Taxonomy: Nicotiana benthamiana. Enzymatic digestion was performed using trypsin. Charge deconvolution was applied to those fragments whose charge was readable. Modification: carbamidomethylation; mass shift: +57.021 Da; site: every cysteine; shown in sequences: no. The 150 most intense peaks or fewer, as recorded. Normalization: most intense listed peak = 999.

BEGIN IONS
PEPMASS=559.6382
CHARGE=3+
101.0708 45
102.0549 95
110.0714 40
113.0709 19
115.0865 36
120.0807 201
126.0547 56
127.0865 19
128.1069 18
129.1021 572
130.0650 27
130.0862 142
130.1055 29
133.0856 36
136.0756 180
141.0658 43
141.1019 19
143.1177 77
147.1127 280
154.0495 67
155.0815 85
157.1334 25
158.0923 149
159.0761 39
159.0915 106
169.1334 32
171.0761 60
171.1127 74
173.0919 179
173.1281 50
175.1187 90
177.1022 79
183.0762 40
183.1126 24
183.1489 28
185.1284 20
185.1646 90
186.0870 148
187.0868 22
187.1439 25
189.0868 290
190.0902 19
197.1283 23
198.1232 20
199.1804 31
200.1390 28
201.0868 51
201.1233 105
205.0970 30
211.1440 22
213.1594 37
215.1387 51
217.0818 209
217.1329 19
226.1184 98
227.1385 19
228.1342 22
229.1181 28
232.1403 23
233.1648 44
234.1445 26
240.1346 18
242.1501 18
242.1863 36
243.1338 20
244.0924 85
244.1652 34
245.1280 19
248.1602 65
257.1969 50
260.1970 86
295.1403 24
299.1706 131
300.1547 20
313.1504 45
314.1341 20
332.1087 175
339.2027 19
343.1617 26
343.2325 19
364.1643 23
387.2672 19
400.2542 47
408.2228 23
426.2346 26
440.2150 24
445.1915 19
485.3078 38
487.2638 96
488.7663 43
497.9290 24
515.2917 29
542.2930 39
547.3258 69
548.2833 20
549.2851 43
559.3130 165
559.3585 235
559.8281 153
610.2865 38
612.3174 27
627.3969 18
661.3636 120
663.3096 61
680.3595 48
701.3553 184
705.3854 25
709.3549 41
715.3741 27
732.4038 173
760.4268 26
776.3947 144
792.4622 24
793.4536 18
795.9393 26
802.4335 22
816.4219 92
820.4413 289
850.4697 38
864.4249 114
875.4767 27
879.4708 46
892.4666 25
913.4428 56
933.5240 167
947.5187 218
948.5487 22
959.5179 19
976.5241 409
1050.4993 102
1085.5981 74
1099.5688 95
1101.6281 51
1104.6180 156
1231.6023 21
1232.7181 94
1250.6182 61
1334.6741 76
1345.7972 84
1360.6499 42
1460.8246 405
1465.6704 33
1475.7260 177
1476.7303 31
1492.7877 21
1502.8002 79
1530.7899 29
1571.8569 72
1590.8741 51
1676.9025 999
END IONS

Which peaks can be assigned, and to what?
147.1127 is y1, 343.2325 is y3, 400.2542 is y4, 547.3258 is y5, 732.4038 is y7, 879.4708 is y8, 976.5241 is y9, 488.7663 is y9^2+, 1104.6180 is y10, 1232.7181 is y11, 1345.7972 is y12, 1460.8246 is y13, 217.0818 is b2, 332.1087 is b3, 445.1915 is b4, 1334.6741 is b12, 1530.7899 is b14, 129.1021 is y1-H2O, 130.0862 is y1-NH3, 715.3741 is y7-NH3, 1571.8569 is y14-H2O, 189.0868 is a2, 1502.8002 is a14, 1676.9025 is prec, 485.3078 is internal DLKK, 101.0708 is imm(Q), 102.0549 is imm(E), 120.0807 is imm(F), 130.1055 is y1-H2O iso1, 190.0902 is a2 iso1

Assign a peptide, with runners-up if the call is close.
SEDLKKPFGQFGPVK
Probability: 0.99
Other candidates: none